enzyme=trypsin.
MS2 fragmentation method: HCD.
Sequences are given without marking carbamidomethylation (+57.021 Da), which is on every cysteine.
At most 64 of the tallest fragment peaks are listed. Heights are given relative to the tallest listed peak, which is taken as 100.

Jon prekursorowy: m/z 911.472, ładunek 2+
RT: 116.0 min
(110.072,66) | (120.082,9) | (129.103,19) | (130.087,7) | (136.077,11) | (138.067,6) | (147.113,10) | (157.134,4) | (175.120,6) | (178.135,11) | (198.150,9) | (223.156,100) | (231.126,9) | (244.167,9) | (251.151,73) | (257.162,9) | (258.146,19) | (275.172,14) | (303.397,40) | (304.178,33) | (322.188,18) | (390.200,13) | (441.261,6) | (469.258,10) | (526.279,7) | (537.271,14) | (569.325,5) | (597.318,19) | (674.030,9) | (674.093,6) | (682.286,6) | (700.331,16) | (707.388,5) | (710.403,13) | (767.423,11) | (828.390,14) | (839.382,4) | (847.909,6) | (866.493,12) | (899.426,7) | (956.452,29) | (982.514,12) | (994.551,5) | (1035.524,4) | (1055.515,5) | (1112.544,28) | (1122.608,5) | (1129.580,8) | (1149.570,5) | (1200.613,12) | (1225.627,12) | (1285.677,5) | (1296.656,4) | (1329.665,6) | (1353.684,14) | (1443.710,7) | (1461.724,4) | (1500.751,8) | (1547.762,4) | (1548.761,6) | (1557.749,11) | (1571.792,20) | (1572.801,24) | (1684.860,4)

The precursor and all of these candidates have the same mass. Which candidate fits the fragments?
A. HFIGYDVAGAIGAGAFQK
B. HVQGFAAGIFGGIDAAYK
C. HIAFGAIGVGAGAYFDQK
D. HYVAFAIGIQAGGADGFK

Pick C, HIAFGAIGVGAGAYFDQK. Tally of matched b and y ions: 5 for A, 2 for B, 28 for C and 4 for D.

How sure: near certain
Peak annotations:
m/z 147.113: y1
m/z 275.172: y2
m/z 390.200: y3
m/z 537.271: y4
m/z 700.331: y5
m/z 828.390: y7
m/z 899.426: y8
m/z 956.452: y9
m/z 1055.515: y10
m/z 1112.544: y11
m/z 1225.627: y12
m/z 1296.656: y13
m/z 1353.684: y14
m/z 1500.751: y15
m/z 1571.792: y16
m/z 1684.860: y17
m/z 251.151: b2
m/z 322.188: b3
m/z 469.258: b4
m/z 526.279: b5
m/z 597.318: b6
m/z 710.403: b7
m/z 767.423: b8
m/z 866.493: b9
m/z 994.551: b11
m/z 1122.608: b13
m/z 1285.677: b14
m/z 1547.762: b16
m/z 129.103: y1-H2O
m/z 130.087: y1-NH3
m/z 257.162: y2-H2O
m/z 258.146: y2-NH3
m/z 304.178: b3-H2O
m/z 223.156: a2
m/z 441.261: a4
m/z 569.325: a6
m/z 110.072: immonium H
m/z 120.082: immonium F
m/z 136.077: immonium Y
m/z 1548.761: b16 isotope
m/z 1572.801: y16 isotope